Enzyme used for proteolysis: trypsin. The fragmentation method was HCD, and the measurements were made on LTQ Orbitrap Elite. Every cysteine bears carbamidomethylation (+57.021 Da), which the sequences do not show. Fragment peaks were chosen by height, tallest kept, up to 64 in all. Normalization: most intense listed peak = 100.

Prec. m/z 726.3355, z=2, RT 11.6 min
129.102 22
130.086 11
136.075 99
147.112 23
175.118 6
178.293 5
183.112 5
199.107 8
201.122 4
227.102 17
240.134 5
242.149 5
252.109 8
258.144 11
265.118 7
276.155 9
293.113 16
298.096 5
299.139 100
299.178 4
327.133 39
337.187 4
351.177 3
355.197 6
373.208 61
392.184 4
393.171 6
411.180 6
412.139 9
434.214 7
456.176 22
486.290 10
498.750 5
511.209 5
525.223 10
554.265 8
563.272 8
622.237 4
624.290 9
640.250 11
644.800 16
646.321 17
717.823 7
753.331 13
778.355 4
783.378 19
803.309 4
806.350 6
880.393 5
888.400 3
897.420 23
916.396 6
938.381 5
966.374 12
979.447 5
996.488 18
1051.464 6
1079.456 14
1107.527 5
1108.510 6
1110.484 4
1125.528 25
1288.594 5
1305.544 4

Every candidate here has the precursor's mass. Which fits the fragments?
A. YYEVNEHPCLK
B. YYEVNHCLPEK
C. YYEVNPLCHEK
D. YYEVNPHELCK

B fits best. Tally of matched b and y ions: 12 for A, 19 for B, 13 for C and 12 for D.

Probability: 0.99
Peak identities: a2 at 299.139, Imm-Y at 136.075, y3 at 373.208, b2 at 327.133, y9 at 1125.528, y7 at 897.420, y1 at 147.112, b3 at 456.176, y1-H2O at 129.102, y6 at 783.378, y8 at 996.488, internal-PE at 227.102, y5 at 646.321, internal-YE at 293.113, y10²⁺ at 644.800, b8 at 1079.456, b7 at 966.374, y2-H2O at 258.144, y1-NH3 at 130.086, internal-NHCL at 525.223, y4 at 486.290, y2 at 276.155, internal-NHC at 412.139, internal-NH at 252.109, y9²⁺ at 563.272, internal-PE-CO at 199.107, y9-H2O²⁺ at 554.265, internal-YE-CO at 265.118, precursor-NH3²⁺ at 717.823, y3-H2O at 355.197, b6 at 806.350, y9-NH3 at 1108.510, internal-HCL at 411.180, a8 at 1051.464, y10 at 1288.594, internal-VNHC at 511.209, a7 at 938.381, y7-NH3 at 880.393, internal-HC at 298.096, y9-H2O at 1107.527, y8²⁺ at 498.750, b10 at 1305.544, internal-VNH at 351.177